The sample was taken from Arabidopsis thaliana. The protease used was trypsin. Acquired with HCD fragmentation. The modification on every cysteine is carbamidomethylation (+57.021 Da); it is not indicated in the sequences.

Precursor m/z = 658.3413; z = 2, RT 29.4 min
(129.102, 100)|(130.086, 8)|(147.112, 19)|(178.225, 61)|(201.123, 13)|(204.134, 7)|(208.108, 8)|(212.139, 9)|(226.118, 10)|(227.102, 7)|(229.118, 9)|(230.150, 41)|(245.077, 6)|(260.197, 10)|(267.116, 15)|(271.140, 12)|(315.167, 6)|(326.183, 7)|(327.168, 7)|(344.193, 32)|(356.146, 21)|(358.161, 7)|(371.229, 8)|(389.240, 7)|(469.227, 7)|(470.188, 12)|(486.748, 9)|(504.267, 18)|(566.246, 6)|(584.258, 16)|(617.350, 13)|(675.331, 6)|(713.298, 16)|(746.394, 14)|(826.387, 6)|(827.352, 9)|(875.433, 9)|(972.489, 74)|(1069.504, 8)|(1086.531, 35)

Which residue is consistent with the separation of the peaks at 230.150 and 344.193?
The two peaks differ by 114.043; this matches asparagine (N), residue mass 114.043.

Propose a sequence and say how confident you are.
#1 TKNPEEIDELK	confident, 99%

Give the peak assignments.
147.112 (y1); 260.197 (y2); 389.240 (y3); 504.267 (y4); 617.350 (y5); 746.394 (y6); 875.433 (y7); 972.489 (y8); 486.748 (y8++); 1086.531 (y9); 230.150 (b2); 344.193 (b3); 129.102 (y1-H2O); 130.086 (y1-NH3); 371.229 (y3-H2O); 1069.504 (y9-NH3); 212.139 (b2-H2O); 326.183 (b3-H2O); 327.168 (b3-NH3); 201.123 (int(ID-CO)); 227.102 (int(PE)); 229.118 (int(ID)); 245.077 (int(DE)); 356.146 (int(PEE)); 358.161 (int(EID)); 469.227 (int(PEEI)); 470.188 (int(NPEE)); 584.258 (int(PEEID)); 713.298 (int(PEEIDE))

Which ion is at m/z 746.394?
The ion y6 gives the peak at m/z 746.394; it corresponds to the last 6 residues (EIDELK), charge 1+.

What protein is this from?
rRNA biogenesis protein RRP36 (At1g12650, Q8W1E4), residues 145 to 155 (other genes whose proteins hold it: 1).

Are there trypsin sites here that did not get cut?
Missed sites: 1, after K2.

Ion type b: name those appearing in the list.
b2 and b3.